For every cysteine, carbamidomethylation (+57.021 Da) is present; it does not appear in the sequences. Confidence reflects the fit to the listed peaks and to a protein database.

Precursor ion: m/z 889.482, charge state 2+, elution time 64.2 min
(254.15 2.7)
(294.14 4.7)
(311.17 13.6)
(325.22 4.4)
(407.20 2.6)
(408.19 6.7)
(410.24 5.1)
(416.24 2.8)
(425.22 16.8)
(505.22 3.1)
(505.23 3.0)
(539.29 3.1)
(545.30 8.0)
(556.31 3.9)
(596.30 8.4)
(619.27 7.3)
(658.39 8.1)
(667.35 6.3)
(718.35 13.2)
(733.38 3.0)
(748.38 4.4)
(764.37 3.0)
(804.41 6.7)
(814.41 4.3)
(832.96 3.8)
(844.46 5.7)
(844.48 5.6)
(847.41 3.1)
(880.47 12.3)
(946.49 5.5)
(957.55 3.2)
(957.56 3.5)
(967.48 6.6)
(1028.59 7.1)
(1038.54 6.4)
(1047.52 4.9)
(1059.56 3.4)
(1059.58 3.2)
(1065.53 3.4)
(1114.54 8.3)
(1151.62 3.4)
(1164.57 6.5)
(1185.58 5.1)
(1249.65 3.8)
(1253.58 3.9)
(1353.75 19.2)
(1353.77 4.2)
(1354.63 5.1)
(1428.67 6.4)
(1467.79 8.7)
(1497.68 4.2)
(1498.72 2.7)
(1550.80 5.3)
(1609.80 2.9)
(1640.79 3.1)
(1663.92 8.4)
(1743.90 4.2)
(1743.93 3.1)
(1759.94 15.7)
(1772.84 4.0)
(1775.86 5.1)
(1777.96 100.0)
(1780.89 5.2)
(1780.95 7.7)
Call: NPVNPDLALWIGALER, 0.99
PTMs: none; Formula: C81H128N22O23; Intensity explained: 48%; Cleavages seen: 8 of 15; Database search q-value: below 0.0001; Measured neutral mass: 1776.949 Da; Residues whose order the peaks leave open: P2-V3, P5-L7, G12-R16
Peak labels:
b3-NH3	294.14
b3	311.17
b4-H2O	407.20
b4-NH3	408.19
b4	425.22
y5	545.30
y6	658.39
y7	844.46
precursor-H2O++	880.47
y8	957.55
y9	1028.59
y12	1353.75
y13	1467.79
y15	1663.92
precursor	1777.96
Another precursor seems to contribute: NLVTGAYLVNITDEAGK (2+), giving b6 556.31, y7 733.38, y8 847.41, y9 946.49, y10 1059.56, y15 1550.80

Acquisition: The origin of the sample is Chryseobacterium nematophagum. Sample conditions: material: culture supernatant (secreted proteins); genotype: wild type; time: overnight culture; extract: TCA precipitation. Cleavage enzyme: trypsin. Instrument = timsTOF HT.